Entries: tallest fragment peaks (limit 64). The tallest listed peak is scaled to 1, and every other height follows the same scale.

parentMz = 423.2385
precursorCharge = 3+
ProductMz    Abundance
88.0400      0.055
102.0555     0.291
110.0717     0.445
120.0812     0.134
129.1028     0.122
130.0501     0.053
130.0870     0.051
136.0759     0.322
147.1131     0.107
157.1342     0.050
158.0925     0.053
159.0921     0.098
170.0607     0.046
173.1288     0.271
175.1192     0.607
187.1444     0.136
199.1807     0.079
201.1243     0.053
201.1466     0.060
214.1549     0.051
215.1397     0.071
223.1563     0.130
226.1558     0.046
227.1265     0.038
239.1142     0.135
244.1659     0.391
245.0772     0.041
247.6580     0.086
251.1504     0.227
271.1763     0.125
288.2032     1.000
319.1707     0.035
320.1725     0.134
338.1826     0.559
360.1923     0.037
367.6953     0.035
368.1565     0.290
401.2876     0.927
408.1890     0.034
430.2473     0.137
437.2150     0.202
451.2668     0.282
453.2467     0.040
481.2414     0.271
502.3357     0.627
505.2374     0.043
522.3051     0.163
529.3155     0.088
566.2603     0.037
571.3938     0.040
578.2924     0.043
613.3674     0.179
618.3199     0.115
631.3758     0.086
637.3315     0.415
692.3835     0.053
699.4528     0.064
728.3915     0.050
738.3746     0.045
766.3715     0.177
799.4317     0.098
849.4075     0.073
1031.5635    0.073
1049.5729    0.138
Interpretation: SLHLADETLIR
Estimated confidence: firm
Molecular formula: C55H94N16O18
Precursor mass error: +0.4 ppm
Explained intensity: 71%
Protein: Erythronate-4-phosphate dehydrogenase (pdxB, A0A7H8UEI9)
Residues: 185-195
Taxon: Enterobacter cloacae
Order taken from the database: S1-L2
Annotated peaks: 88.0400 (immonium D), 102.0555 (immonium E), 110.0717 (immonium H), 158.0925 (y1-17), 173.1288 (a2), 175.1192 (y1), 187.1444 (int(TL-28)), 201.1243 (b2), 201.1466 (y3^2), 215.1397 (int(TL)), 223.1563 (int(LH-28)), 245.0772 (int(DE)), 251.1504 (int(LH)), 271.1763 (y2-17), 288.2032 (y2), 319.1707 (b6^2), 320.1725 (b3-18), 338.1826 (b3), 401.2876 (y3), 437.2150 (int(HLAD)), 451.2668 (b4), 502.3357 (y4), 522.3051 (b5), 613.3674 (y5-18), 631.3758 (y5), 637.3315 (b6), 728.3915 (y6-18), 738.3746 (a7), 766.3715 (b7), 799.4317 (y7-18), 849.4075 (b8-18), 1049.5729 (y9-18)

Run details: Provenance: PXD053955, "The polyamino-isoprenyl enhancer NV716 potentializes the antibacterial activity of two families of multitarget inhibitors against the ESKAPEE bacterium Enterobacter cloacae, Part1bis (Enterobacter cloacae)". Source organism: Enterobacter cloacae. Sample conditions: strain: ATCC 23355; material: cell lysate; extract: streptavidin enrichment of click-labelled proteins. Protease for the digest: trypsin. Mass spectrometer used: Q Exactive Plus. Note that fragments of known charge are reported as if singly charged.